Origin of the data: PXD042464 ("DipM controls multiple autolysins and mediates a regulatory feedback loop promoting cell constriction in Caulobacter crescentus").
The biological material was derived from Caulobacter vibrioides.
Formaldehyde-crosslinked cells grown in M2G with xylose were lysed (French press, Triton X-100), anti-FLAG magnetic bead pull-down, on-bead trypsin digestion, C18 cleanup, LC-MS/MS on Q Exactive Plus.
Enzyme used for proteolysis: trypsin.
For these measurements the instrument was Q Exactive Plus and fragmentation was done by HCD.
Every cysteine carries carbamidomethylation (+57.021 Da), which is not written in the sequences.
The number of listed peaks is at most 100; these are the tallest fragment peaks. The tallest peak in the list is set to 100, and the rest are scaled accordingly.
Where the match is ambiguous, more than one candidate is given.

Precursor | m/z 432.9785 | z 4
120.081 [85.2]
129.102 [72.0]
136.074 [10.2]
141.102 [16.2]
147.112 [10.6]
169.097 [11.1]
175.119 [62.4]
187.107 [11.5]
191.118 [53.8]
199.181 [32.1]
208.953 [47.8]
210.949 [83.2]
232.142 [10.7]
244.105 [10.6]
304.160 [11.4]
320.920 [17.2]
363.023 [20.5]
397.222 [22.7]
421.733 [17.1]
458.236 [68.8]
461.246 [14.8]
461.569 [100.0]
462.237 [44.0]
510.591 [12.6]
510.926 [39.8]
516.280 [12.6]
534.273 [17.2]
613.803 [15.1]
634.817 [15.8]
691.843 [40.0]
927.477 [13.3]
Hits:
* KAFPAWADRPREER (90%)
Modifications: none
Monoisotopic mass: 1727.8856 Da
Mass error: -0.4 ppm
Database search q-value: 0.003
Protein match: N-succinylglutamate 5-semialdehyde dehydrogenase 2 (astD2, Q9A7W2)
Protein's organism: Caulobacter vibrioides
Order not shown by the fragments: P4-D8, R9-E12
Marked peaks: y11+++ 461.569, F immonium 120.081, y1 175.119, y11++ 691.843, y13+++ 534.273, y6++ 421.733, y10-NH3++ 634.817, y12+++ 510.591, y2 304.160